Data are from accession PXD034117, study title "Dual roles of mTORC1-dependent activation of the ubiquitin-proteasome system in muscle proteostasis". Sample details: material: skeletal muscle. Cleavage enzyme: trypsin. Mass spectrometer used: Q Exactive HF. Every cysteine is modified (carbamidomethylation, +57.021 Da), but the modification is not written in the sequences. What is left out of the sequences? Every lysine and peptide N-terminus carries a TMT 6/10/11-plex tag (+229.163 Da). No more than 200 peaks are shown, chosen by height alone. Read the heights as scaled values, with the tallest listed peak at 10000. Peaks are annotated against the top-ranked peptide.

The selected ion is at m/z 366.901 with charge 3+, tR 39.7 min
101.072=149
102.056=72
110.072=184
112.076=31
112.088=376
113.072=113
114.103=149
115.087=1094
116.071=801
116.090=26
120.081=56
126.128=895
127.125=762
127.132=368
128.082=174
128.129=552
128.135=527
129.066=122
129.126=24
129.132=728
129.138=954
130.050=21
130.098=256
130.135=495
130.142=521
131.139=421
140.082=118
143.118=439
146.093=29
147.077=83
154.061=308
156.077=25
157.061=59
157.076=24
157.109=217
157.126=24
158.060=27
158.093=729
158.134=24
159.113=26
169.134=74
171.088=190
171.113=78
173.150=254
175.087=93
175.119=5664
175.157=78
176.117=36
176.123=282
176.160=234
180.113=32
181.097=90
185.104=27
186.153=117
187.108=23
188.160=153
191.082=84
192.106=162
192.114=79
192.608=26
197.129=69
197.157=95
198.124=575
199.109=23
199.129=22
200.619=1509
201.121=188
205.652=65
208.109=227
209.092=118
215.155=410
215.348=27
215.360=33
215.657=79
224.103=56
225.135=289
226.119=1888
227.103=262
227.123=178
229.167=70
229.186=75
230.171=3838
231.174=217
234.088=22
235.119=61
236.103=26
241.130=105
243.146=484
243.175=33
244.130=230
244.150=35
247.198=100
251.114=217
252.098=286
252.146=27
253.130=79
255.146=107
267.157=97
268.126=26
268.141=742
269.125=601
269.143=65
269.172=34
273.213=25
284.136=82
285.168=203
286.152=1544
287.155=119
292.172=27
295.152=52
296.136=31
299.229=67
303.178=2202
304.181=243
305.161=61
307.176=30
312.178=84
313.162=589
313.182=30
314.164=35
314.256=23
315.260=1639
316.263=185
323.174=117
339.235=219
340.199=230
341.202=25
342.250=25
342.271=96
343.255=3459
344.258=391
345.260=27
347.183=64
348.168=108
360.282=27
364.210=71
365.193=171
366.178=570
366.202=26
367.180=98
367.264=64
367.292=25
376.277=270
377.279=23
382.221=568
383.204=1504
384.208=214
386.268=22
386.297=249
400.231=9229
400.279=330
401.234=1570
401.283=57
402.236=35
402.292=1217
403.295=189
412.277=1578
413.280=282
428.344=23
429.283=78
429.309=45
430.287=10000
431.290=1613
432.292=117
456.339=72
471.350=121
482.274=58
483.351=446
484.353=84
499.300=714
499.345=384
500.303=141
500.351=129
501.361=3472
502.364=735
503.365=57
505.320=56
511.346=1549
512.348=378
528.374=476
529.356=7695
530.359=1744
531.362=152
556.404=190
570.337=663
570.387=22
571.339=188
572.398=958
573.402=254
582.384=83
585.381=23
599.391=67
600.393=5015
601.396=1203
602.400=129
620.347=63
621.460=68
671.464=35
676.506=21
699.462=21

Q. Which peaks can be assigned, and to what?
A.
175.119 → y1 +R
303.178 → y2 +Q
400.231 → y3 +P
200.619 → y3++
499.300 → y4 +V
570.337 → y5 +A
343.255 → b1 +L
430.287 → b2 +S
529.356 → b3 +V
600.393 → b4 +A
699.462 → b5 +V
157.109 → y1-H2O
158.093 → y1-NH3
285.168 → y2-H2O
286.152 → y2-NH3
382.221 → y3-H2O
383.204 → y3-NH3
192.106 → y3-NH3++
482.274 → y4-NH3
412.277 → b2-H2O
511.346 → b3-H2O
582.384 → b4-H2O
315.260 → a1
402.292 → a2
501.361 → a3
572.398 → a4
671.464 → a5
143.118 → int VA-CO
159.113 → int SV-CO
169.134 → int VP-CO
171.113 → int VA
187.108 → int SV
197.129 → int VP
198.124 → int PQ-CO
226.119 → int PQ
101.072 → imm Q
112.088 → imm R-NH3
230.171 → cleaved tag
126.128 → reporter ion
127.125 → reporter ion
127.132 → reporter ion
128.129 → reporter ion
128.135 → reporter ion
129.126 → reporter ion
129.132 → reporter ion
129.138 → reporter ion
130.135 → reporter ion
130.142 → reporter ion
131.139 → reporter ion
176.123 → y1 iso1
192.608 → y3-NH3++ iso1
199.129 → int PQ-CO iso1
201.121 → y3++ iso1
227.123 → int PQ iso1
231.174 → cleaved tag iso1
287.155 → y2-NH3 iso1
304.181 → y2 iso1
316.263 → a1 iso1
344.258 → b1 iso1
345.260 → b1 iso2
384.208 → y3-NH3 iso1
401.234 → y3 iso1
402.236 → y3 iso2
403.295 → a2 iso1
413.280 → b2-H2O iso1
431.290 → b2 iso1
432.292 → b2 iso2
500.303 → y4 iso1
502.364 → a3 iso1
503.365 → a3 iso2
512.348 → b3-H2O iso1
530.359 → b3 iso1
531.362 → b3 iso2
571.339 → y5 iso1
573.402 → a4 iso1
601.396 → b4 iso1
602.400 → b4 iso2

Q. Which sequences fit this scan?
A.
#1 LSVAVPQR (99%)

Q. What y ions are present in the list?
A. y1, y2, y3, y4 and y5.